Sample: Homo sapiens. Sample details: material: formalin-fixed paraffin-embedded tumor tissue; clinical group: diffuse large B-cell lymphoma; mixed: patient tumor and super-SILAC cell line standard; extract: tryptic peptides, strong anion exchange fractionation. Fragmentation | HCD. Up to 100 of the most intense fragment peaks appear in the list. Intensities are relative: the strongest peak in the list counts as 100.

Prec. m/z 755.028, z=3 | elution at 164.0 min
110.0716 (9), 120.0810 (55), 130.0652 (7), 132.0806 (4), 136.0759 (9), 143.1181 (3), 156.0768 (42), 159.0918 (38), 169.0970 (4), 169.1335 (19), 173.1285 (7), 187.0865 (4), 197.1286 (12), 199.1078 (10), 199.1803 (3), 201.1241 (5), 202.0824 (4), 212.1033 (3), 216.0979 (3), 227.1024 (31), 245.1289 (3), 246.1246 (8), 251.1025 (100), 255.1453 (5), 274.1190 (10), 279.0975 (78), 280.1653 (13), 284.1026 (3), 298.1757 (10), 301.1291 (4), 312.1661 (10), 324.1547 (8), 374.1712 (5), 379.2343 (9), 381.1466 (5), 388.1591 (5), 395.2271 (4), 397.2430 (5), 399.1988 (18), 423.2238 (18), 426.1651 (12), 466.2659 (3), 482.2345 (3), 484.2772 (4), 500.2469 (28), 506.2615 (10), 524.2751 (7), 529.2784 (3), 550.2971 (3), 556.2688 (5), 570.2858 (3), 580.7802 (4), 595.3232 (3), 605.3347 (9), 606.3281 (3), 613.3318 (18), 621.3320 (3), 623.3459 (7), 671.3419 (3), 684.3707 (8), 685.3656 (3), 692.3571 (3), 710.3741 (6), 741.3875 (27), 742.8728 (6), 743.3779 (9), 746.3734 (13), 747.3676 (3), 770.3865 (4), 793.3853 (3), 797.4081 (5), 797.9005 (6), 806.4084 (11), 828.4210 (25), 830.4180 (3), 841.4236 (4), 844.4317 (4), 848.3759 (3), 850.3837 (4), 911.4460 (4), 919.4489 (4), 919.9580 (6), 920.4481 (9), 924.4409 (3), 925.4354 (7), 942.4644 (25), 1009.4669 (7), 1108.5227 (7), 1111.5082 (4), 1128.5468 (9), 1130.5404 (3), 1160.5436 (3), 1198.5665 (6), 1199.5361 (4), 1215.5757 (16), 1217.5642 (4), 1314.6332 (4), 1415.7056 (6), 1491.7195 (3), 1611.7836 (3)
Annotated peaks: 110.0716 [imm(H)], 120.0810 [imm(F)], 136.0759 [imm(Y)], 156.0768 [y1+], 159.0918 [imm(W)], 169.1335 [int. PV-CO], 173.1285 [int. VT-CO], 197.1286 [int. PV], 199.1078 [int. PE-CO], 201.1241 [int. VT], 202.0824 [int. NS], 216.0979 [int. SGA], 227.1024 [int. PE], 245.1289 [int. FP], 246.1246 [int. SW-CO], 251.1025 [a2+], 255.1453 [y2+], 274.1190 [int. SW], 279.0975 [b2+], 280.1653 [int. PVT-H2O], 298.1757 [int. PVT], 301.1291 [int. WN], 312.1661 [y3+], 324.1547 [int. PEP], 374.1712 [int. FPE], 388.1591 [int. SWN], 397.2430 [int. PVTV], 399.1988 [y4+], 423.2238 [int. PEPV], 426.1651 [b3+], 482.2345 [y5-H2O+], 484.2772 [int. PVTVS], 500.2469 [y5+], 524.2751 [int. PEPVT], 556.2688 [y11-NH3++], 595.3232 [y6-H2O+], 613.3318 [y6+], 684.3707 [y7+], 741.3875 [y8+], 797.4081 [y16-H2O++], 797.9005 [y16-NH3++], 806.4084 [y16++], 828.4210 [y9+], 848.3759 [b7+], 919.4489 [y18++], 919.9580 [y18++ M+1], 924.4409 [y10-H2O+], 925.4354 [y10-NH3+], 942.4644 [y10+], 1111.5082 [y11-NH3+], 1128.5468 [y11+], 1215.5757 [y12+], 1314.6332 [y13+], 1415.7056 [y14+]
Best candidate: DYFPEPVTVSWNSGALTSGVH
ID confidence: high, 99%
Close rivals: none found
Formula: C103H147N25O33; Intensity explained: 79%; Order not shown by the fragments: D1-Y2, P4-E5, P6-V7